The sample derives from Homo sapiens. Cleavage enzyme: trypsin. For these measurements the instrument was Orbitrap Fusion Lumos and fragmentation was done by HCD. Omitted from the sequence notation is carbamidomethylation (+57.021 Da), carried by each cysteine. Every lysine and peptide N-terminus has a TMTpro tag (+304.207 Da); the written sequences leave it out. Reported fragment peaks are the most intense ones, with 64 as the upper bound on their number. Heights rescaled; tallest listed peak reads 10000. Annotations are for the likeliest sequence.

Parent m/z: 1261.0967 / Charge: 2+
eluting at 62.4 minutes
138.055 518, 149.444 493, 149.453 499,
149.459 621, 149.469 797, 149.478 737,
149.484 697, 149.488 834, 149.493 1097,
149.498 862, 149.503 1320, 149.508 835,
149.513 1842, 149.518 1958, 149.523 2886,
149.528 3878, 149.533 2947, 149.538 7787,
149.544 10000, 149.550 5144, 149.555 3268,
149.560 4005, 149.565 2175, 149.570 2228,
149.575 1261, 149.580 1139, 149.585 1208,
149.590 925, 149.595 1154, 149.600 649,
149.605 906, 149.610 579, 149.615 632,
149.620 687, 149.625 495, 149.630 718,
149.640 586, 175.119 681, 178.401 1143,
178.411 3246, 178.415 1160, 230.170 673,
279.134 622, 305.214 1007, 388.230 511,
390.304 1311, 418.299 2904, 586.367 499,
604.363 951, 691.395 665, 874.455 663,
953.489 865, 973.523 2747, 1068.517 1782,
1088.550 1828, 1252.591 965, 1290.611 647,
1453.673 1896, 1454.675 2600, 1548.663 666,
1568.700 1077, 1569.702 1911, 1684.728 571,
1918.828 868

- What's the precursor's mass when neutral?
  Applying (m/z − 1.00728) × 2 yields 2520.179 Da.

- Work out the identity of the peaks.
    175.119 y1 +R
  388.230 y3 +NV
  586.367 y5 +VV
  874.455 y8 +CGA
  973.523 y9 +V
  1088.550 y10 +D
  1290.611 y12 +SD
  1453.673 y13 +Y
  1568.700 y14 +D
  418.299 b1 +I
  604.363 b3 +GE
  691.395 b4 +S
  953.489 b6 +FD
  1068.517 b7 +D
  1548.663 b11
  390.304 a1
  1252.591 parent-NH3²⁺
  305.214 whole tag
  1454.675 y13+i
  1569.702 y14+i

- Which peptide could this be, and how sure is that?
  IGESFDDYSDDVCGAVVNVR
Certainty: 99%